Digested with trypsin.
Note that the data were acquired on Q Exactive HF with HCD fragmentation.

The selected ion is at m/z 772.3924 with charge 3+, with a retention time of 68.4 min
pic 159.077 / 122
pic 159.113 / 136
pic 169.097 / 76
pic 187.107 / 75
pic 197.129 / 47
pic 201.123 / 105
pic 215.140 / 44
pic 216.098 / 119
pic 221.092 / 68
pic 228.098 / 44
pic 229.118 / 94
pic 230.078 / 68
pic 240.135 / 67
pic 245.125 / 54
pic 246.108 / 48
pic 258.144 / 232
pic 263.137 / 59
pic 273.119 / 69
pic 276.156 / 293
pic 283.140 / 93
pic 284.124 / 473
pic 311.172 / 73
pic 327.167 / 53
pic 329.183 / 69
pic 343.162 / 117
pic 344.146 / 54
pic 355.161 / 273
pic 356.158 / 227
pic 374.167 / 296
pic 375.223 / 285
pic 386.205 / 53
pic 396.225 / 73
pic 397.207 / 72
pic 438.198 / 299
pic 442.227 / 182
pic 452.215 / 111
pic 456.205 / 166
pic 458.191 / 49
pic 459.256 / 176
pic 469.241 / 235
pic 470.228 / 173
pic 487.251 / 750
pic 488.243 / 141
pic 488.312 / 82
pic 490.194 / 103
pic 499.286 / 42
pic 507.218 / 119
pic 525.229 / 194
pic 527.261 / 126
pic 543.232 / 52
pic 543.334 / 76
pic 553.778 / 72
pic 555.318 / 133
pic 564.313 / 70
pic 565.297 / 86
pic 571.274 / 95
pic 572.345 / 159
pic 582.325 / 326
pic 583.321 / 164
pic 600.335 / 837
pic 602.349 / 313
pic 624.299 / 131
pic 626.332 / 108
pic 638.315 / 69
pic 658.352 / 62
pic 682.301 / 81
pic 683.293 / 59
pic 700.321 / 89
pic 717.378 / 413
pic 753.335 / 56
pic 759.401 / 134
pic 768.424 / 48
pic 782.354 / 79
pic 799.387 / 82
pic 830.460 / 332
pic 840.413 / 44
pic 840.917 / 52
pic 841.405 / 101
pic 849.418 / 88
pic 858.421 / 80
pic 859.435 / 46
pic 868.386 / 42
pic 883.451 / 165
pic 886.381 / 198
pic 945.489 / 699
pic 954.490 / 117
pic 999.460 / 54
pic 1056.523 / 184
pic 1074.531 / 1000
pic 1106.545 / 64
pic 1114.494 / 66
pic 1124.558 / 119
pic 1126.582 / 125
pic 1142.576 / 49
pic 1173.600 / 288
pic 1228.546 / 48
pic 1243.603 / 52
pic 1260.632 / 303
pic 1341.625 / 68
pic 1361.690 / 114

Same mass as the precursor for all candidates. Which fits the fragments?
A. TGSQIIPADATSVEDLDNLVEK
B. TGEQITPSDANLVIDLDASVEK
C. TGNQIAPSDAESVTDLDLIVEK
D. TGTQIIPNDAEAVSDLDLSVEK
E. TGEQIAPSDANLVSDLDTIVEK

A
Number of matched b and y ions: 21 for A, 5 for B, 5 for C, 3 for D and 4 for E.

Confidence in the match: 99%
Marked peaks:
276.16: y2
375.22: y3
488.31: y4
602.35: y5
717.38: y6
830.46: y7
945.49: y8
1074.53: y9
1173.60: y10
1260.63: y11
1361.69: y12
858.42: y16^2+
159.08: b2
246.11: b3
374.17: b4
487.25: b5
600.34: b6
768.42: b8
883.45: b9
954.49: b10
1142.58: b12
258.14: y2-H2O
1056.52: y9-H2O
1243.60: y11-NH3
849.42: y16-H2O^2+
228.10: b3-H2O
356.16: b4-H2O
469.24: b5-H2O
470.23: b5-NH3
582.33: b6-H2O
1124.56: b12-H2O
459.26: a5
159.11: int(SV-CO)
169.10: int(PA)
187.11: int(SV)
201.12: int(VE-CO)
216.10: int(SQ)
229.12: int(VE)
230.08: int(DN)
273.12: int(GSQ)
284.12: int(PAD)
311.17: int(SQI-H2O)
329.18: int(SQI)
343.16: int(LDN)
344.15: int(VED)
355.16: int(PADA)
386.21: int(GSQI)
397.21: int(IPAD)
442.23: int(DNLV)
458.19: int(DLDN)